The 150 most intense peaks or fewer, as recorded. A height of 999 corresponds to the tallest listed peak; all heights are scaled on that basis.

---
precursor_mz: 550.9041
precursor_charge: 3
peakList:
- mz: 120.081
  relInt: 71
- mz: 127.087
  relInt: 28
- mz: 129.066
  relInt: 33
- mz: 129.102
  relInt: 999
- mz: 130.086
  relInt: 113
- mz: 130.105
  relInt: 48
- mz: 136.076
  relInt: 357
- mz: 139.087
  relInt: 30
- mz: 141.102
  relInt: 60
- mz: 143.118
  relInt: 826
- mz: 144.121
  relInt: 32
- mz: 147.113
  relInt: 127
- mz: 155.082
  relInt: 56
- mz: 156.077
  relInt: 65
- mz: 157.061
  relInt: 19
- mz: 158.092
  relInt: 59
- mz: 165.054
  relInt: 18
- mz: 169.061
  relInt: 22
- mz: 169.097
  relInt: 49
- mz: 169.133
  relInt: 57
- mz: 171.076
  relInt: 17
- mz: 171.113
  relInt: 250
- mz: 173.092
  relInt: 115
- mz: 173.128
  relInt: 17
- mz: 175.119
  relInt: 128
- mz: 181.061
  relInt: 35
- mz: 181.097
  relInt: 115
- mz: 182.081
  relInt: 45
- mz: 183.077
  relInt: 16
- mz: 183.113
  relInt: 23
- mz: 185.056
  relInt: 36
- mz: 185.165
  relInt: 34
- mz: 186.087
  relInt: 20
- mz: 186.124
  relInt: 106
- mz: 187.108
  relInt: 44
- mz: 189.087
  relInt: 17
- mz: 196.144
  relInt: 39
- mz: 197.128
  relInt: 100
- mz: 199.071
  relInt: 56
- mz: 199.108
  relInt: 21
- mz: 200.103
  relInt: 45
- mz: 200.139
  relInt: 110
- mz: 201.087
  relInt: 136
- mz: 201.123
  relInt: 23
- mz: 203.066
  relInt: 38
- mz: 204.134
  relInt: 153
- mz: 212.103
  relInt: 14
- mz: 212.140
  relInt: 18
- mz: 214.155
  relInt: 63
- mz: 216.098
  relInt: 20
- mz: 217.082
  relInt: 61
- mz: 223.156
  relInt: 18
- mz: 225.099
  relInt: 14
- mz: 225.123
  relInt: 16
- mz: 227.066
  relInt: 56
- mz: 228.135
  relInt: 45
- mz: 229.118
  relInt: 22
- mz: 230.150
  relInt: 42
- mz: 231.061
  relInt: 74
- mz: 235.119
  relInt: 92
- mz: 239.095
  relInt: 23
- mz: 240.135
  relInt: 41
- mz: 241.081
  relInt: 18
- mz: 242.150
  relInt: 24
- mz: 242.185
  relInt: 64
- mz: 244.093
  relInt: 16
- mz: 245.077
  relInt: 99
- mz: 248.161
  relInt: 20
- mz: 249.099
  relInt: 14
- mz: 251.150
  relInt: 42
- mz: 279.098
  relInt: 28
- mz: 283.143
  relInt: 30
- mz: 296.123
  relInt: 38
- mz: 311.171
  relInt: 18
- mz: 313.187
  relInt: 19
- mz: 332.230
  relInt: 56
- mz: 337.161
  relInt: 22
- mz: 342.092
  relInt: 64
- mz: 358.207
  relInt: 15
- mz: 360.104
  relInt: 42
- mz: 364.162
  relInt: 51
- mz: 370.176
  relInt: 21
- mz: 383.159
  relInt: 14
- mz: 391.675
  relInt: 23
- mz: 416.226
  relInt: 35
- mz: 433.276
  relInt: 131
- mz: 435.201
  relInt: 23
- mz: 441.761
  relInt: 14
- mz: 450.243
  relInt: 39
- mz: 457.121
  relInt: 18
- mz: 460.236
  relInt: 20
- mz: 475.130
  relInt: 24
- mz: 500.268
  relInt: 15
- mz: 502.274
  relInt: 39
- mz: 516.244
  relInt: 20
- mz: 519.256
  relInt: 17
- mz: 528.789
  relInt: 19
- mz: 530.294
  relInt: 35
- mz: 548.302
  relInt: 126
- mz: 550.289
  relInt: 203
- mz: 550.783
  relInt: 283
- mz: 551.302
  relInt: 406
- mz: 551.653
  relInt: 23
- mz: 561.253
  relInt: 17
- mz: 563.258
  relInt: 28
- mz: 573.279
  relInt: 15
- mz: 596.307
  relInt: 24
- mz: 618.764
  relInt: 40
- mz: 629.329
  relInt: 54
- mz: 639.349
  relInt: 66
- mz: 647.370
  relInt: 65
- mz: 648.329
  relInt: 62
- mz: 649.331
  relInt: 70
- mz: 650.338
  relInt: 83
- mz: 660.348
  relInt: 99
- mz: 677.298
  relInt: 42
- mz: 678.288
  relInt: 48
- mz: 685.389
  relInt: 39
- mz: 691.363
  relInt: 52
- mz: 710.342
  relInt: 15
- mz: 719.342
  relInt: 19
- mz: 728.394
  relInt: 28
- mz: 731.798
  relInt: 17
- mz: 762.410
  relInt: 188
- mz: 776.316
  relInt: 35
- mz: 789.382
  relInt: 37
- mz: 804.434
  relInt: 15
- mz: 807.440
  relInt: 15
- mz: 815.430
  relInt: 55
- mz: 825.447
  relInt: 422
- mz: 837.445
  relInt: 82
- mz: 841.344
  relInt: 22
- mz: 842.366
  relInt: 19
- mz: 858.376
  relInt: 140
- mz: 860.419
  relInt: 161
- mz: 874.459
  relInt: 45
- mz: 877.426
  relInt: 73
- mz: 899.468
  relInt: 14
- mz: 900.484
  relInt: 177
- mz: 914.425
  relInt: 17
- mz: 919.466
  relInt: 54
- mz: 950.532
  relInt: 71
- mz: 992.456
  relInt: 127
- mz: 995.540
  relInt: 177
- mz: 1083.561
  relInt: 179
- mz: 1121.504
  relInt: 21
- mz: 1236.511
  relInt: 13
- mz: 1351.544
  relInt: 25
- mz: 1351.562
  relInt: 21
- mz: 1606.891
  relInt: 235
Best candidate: VAEDDEDDDVDTK(cam)K
Probability correct: 70%
Fragment matches: y1-H2O (129.102), a2 (143.118), b2 (171.113), y3 (433.276), y1 (147.113), y8 (992.456), y4 (548.302), y1-NH3 (130.086), y7 (877.426), y5 (647.370), internal EDD-H2O (342.092), y2 (332.230), y1-H2O iso1 (130.105), internal EDD (360.104), y10^2+ (618.764), y13^2+ (776.316), y4-H2O (530.294), a2 iso1 (144.121), y11 (1351.544), internal DDED (475.130), y9 (1121.504), y12-H2O^2+ (731.798), y9^2+ (561.253), y10 (1236.511)

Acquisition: Sample species: Mus musculus. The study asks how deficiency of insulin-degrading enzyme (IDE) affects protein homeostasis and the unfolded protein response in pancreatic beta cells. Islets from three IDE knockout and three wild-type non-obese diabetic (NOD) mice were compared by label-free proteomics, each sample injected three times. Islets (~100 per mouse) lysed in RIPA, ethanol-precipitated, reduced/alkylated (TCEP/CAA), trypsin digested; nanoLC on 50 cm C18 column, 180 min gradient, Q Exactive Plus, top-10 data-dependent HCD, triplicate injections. Proteolysis: trypsin. Peaks come from MaxQuant's processed lists, in which most multiply charged fragments are given as 1+.